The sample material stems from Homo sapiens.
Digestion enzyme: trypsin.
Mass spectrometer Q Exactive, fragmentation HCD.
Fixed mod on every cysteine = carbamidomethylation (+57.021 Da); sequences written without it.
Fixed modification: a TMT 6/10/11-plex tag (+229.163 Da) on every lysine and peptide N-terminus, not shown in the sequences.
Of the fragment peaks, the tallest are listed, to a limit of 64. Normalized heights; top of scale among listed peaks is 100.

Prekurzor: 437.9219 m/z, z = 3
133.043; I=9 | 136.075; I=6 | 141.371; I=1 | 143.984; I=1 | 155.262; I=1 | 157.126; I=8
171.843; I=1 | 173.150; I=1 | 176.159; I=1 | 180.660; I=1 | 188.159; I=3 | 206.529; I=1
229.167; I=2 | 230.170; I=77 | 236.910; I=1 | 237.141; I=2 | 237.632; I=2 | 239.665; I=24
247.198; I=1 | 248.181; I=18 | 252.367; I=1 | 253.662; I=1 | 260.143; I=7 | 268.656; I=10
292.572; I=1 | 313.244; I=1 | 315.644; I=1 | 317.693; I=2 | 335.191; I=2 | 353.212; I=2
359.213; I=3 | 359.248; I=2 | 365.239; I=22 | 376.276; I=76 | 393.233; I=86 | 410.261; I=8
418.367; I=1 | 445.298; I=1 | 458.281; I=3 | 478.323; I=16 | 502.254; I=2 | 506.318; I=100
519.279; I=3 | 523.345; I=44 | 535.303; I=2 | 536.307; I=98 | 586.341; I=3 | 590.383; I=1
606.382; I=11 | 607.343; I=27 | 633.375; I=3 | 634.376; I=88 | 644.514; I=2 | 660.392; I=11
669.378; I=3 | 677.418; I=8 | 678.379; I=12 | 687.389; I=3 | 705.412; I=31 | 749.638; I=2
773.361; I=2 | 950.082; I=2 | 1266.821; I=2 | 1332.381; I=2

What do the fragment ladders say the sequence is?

The precursor at m/z 437.9219 with charge 3+ has a neutral mass of 1310.744 Da.

Reading from the C-terminal end, the y series starts at water plus a proton (19.018):
y1 376.276: +357.258 = K(+229.16)
y2 536.307: +160.031 = C(+57.02)
y3 607.343: +71.036 = A
y4 678.379: +71.036 = A
From the final y ion to the full peptide (MH+): 633.37 = a gap (residues unknown)

The b ions, taken from the N-terminus, build up from a proton (1.007):
b1 393.233: +392.226 = Y with the terminal +229.16
b2 506.318: +113.085 = L/I
b3 634.376: +128.058 = Q
b4 705.412: +71.036 = A
Step from the final b ion to the whole peptide (MH+ - H2O): 588.33 = a gap (residues unknown)

The peptide matched here is YIQAACK; its mass is calculated as 1310.742 Da. The mass differences alone cannot distinguish L from I.

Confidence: very high
Marked peaks: C(cam) immonium at 133.043, Y immonium at 136.075, cleaved tag at 230.170, y2-NH3(2+) at 260.143, y2(2+) at 268.656, y1-NH3 at 359.248, a1 at 365.239, y1 at 376.276, b1 at 393.233, a2 at 478.323, b2 at 506.318, y2-NH3 at 519.279, y2 at 536.307, a3 at 606.382, y3 at 607.343, b3 at 634.376, a4 at 677.418, y4 at 678.379, b4 at 705.412